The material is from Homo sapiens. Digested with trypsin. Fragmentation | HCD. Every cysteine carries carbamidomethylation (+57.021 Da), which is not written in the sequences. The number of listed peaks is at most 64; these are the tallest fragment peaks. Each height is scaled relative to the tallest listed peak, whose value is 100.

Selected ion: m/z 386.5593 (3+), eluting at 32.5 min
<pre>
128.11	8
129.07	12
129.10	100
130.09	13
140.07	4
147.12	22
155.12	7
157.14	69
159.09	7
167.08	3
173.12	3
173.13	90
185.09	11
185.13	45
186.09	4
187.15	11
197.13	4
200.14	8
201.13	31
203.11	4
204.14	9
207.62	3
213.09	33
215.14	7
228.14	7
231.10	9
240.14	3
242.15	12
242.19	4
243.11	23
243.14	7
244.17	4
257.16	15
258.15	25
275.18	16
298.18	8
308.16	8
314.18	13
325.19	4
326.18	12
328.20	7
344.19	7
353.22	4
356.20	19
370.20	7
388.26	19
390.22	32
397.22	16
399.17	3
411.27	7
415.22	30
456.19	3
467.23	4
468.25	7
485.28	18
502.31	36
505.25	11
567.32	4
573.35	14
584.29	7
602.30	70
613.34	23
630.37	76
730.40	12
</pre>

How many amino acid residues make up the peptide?
It contains 11 residues.

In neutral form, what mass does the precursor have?
1156.656 Da. Working: subtract the proton mass 1.00728 from the m/z, then multiply by 3.

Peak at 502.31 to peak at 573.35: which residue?
Taking the difference yields 71.04, in agreement with alanine (A), residue mass 71.04.

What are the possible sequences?
- ALETIGANLQK (confidence 99%)

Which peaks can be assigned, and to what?
129.07 (internal GA), 129.10 (y(1)-H2O), 130.09 (y(1)-NH3), 147.12 (y(1)), 157.14 (a(2)), 185.13 (b(2)), 186.09 (internal AN), 187.15 (internal TI-CO), 197.13 (internal TI-H2O), 200.14 (internal NL-CO), 203.11 (internal ET-CO), 213.09 (internal ET-H2O), 215.14 (internal TI), 228.14 (internal NL), 231.10 (internal ET), 242.15 (internal LQ), 243.11 (internal GAN), 243.14 (internal LE), 257.16 (y(2)-H2O), 258.15 (y(2)-NH3), 275.18 (y(2)), 314.18 (b(3)), 326.18 (internal LET-H2O), 344.19 (internal LET), 356.20 (internal NLQ), 388.26 (y(3)), 397.22 (b(4)-H2O), 415.22 (b(4)), 485.28 (y(4)-NH3), 502.31 (y(4)), 567.32 (b(6)-H2O), 573.35 (y(5)), 613.34 (y(6)-NH3), 630.37 (y(6))

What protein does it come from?
Regulatory-associated protein of mTOR (RPTOR, Q8N122), residues 98 to 108.

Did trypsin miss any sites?
No site was missed.

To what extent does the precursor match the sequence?
The m/z should be 386.5557 in theory, so the error is +9.4 ppm.